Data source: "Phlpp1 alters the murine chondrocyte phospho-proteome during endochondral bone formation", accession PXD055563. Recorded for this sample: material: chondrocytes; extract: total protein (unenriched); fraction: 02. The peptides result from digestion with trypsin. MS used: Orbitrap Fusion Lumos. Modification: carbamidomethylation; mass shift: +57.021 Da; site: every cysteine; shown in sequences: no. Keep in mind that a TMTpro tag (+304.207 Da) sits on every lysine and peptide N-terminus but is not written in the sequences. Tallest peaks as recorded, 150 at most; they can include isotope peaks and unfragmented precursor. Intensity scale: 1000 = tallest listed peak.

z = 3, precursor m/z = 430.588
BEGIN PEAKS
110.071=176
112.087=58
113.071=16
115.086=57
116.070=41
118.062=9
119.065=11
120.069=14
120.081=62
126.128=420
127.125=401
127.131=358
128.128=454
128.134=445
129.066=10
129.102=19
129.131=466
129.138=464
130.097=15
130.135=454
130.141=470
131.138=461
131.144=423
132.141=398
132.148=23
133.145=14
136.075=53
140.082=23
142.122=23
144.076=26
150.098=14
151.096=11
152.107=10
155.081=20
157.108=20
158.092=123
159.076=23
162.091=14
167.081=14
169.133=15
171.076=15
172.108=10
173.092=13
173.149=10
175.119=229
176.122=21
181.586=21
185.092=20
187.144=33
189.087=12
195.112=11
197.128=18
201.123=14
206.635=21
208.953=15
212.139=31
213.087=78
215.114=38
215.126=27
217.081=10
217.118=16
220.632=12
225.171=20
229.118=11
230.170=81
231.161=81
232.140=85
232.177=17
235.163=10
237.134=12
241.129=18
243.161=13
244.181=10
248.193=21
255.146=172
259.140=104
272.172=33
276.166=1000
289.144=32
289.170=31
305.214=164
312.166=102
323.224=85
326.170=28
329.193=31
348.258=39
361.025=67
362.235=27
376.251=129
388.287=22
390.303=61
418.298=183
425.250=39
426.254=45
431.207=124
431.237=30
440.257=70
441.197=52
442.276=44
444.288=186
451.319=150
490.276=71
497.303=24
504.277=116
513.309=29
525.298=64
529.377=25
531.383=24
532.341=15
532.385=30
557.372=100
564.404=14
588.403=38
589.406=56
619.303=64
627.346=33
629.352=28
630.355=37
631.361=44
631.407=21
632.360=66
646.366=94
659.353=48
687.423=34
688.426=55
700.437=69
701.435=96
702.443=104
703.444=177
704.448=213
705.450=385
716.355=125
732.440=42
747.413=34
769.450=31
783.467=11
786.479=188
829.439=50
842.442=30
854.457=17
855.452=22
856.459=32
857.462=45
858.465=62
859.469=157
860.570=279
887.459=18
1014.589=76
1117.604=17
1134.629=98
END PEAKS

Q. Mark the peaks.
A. 175.119 (y1+), 276.166 (y2+), 504.277 (y4+), 619.303 (y5+), 716.355 (y6+), 829.439 (y7+), 231.161 (b1++), 786.479 (b4+), 1014.589 (b6+), 157.108 (y1-H2O+), 158.092 (y1-NH3+), 259.140 (y2-NH3+), 557.372 (b2-NH3+), 769.450 (b4-NH3+), 326.170 (int(LPD)), 441.197 (int(PDLD)), 112.087 (imm. R-NH3), 305.214 (tag ion), 126.128 (reporter), 127.125 (reporter), 127.131 (reporter), 128.128 (reporter), 128.134 (reporter), 129.131 (reporter), 129.138 (reporter), 130.135 (reporter), 130.141 (reporter), 131.138 (reporter), 131.144 (reporter), 132.141 (reporter), 132.148 (reporter), 133.145 (reporter), 176.122 (y1+ isotope)

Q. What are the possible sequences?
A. RLPDLDTR
Confidence: 99%